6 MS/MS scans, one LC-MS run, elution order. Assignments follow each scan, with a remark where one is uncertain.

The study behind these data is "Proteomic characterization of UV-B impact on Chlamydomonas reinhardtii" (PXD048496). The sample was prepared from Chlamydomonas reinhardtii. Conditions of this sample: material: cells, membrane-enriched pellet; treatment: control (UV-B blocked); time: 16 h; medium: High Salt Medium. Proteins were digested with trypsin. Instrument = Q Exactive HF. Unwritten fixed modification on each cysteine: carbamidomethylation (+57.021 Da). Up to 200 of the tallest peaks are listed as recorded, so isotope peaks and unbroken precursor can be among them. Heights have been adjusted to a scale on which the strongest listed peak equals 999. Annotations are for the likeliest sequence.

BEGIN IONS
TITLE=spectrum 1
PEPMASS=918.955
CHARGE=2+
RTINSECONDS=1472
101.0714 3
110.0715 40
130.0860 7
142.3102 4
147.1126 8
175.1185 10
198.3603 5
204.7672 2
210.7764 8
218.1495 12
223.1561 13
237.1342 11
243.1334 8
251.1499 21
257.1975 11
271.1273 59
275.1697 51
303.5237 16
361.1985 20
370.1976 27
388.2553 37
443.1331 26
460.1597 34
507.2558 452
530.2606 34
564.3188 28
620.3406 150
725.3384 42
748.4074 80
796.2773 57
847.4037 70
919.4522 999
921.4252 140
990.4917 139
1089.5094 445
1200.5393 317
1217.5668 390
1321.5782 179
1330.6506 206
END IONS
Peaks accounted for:
- 147.1126: y1
- 218.1495: y2
- 275.1697: y3
- 388.2553: y4
- 847.4037: y8
- 1089.5094: y11
- 1217.5668: y12
- 1330.6506: y13
- 271.1273: b2
- 370.1976: b3
- 507.2558: b4
- 620.3406: b5
- 748.4074: b6
- 990.4917: b9
- 1321.5782: b12
- 725.3384: b13 2+
- 130.0860: y1-NH3
- 1200.5393: y12-NH3
- 243.1334: a2
- 223.1561: HI-CO internal
- 237.1342: VH internal
- 251.1499: HI internal
- 460.1597: QCGN internal
- 101.0714: immonium Q
- 110.0715: immonium H
Sequence: [+27.9949]-EIVHIQGGQCGNQIGAK
Posterior probability: 85%

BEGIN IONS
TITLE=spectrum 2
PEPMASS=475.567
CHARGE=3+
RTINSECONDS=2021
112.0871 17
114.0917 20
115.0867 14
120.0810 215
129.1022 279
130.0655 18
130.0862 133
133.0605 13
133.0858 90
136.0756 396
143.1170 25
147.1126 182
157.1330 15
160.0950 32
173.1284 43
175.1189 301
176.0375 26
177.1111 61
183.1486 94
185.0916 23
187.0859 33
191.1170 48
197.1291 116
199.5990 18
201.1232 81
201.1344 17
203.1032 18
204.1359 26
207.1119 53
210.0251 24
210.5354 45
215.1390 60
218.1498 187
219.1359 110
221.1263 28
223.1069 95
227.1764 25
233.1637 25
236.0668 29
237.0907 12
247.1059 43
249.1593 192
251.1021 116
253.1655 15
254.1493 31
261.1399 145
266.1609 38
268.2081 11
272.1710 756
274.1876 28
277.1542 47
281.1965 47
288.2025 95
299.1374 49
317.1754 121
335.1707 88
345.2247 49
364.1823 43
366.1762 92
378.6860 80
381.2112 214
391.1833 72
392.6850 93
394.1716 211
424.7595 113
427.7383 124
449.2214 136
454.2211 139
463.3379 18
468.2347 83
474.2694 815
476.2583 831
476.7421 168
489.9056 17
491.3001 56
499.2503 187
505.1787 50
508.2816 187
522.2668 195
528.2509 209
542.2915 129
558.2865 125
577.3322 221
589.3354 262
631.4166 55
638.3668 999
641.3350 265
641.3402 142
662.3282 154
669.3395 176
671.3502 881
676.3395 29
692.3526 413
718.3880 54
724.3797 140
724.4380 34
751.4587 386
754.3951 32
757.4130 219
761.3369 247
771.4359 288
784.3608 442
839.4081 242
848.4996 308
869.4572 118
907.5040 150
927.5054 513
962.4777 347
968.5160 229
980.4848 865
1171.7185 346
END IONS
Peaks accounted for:
- 147.1126: y1
- 218.1498: y2
- 381.2112: y3
- 528.2509: y4
- 641.3350: y5
- 378.6860: y6 2+
- 394.1716: b3
- 522.2668: b4
- 669.3395: b5
- 335.1707: b5 2+
- 784.3608: b6
- 392.6850: b6 2+
- 449.2214: b7 2+
- 129.1022: y1-H2O
- 130.0862: y1-NH3
- 201.1232: y2-NH3
- 364.1823: y3-NH3
- 577.3322: y5-CH4SO
- 980.4848: b8-CH4SO
- 114.0917: a1
- 366.1762: a3
- 641.3402: a5
- 120.0810: immonium F
- 136.0756: immonium Y
Sequence: [+27.9949]-LDHKFDLM[+15.9949]YAK
Posterior probability: 90%

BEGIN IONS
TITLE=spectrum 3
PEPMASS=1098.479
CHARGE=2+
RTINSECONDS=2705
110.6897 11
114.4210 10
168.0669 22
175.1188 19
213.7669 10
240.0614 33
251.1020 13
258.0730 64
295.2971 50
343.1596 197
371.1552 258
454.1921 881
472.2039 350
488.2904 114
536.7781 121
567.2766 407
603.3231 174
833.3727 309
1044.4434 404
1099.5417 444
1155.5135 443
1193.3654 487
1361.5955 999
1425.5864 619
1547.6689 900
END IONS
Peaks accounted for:
- 488.2904: y4
- 603.3231: y5
- 833.3727: y7
- 1425.5864: y12
- 258.0730: b2
- 371.1552: b3
- 472.2039: b4
- 1361.5955: y12-CH4SO
- 1547.6689: y13-CH4SO
- 240.0614: b2-H2O
- 454.1921: b4-H2O
- 567.2766: b5-H2O
- 343.1596: a3
Sequence: [+27.9949]-DNLTLWTSEM[+15.9949]QDDDKNRA
Posterior probability: 40%

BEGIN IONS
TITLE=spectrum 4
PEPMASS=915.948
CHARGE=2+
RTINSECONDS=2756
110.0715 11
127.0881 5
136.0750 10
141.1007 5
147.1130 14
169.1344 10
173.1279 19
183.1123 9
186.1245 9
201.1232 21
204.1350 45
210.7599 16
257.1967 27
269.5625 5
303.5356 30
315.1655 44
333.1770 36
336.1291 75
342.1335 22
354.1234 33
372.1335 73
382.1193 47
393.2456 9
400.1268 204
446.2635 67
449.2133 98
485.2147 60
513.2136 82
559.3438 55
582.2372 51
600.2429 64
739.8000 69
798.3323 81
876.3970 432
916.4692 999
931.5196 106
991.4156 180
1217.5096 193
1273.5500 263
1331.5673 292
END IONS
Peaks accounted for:
- 147.1130: y1
- 204.1350: y2
- 333.1770: y3
- 446.2635: y4
- 559.3438: y5
- 400.1268: b3
- 513.2136: b4
- 600.2429: b5
- 186.1245: y2-H2O
- 315.1655: y3-H2O
- 336.1291: b3-CH4SO
- 382.1193: b3-H2O
- 449.2133: b4-CH4SO
- 582.2372: b5-H2O
- 372.1335: a3
- 485.2147: a4
- 110.0715: immonium H
Sequence: [+27.9949]-M[+15.9949]SHISTGGGASLELLEGK
Posterior probability: 35%

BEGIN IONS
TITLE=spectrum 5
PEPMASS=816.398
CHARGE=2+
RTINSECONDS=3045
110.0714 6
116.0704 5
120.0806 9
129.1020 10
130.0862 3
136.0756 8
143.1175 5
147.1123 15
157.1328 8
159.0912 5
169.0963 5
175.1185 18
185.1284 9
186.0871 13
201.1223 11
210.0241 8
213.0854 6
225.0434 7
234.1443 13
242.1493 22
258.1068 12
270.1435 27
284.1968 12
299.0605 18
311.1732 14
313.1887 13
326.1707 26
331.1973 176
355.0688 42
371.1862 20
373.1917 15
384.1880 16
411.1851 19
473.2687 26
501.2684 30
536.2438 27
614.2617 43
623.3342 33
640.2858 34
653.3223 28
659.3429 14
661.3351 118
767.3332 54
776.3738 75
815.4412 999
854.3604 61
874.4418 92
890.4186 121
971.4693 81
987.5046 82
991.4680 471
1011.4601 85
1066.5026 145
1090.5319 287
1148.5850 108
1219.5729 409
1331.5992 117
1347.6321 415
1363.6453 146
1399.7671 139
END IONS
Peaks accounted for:
- 147.1123: y1
- 234.1443: y2
- 331.1973: y3
- 661.3351: y6
- 874.4418: y8
- 653.3223: y12 2+
- 270.1435: b3
- 384.1880: b5
- 971.4693: b10
- 129.1020: y1-H2O
- 130.0862: y1-NH3
- 313.1887: y3-H2O
- 1011.4601: b11-NH3
- 242.1493: a3
Sequence: [+27.9949]-GALGGTCLNVGCIPSK
Posterior probability: 70%

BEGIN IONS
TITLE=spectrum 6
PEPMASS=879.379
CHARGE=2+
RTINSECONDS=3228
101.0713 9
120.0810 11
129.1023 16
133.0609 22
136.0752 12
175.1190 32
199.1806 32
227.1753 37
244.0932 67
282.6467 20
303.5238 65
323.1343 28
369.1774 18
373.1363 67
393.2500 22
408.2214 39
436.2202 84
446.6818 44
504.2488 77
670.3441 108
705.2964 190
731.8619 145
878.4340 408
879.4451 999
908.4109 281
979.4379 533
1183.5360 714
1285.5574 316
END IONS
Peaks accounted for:
- 175.1190: y1
- 504.2488: y5
- 908.4109: y7
- 979.4379: y8
- 1183.5360: y10
- 244.0932: b2
- 373.1363: b3
- 705.2964: y6-NH3
- 101.0713: immonium Q
- 120.0810: immonium F
Sequence: DQETTGFAWW[+31.9898]SGNAR
Posterior probability: 70%
Could also be: DQETTGFAW[+31.9898]WSGNAR, probability 20%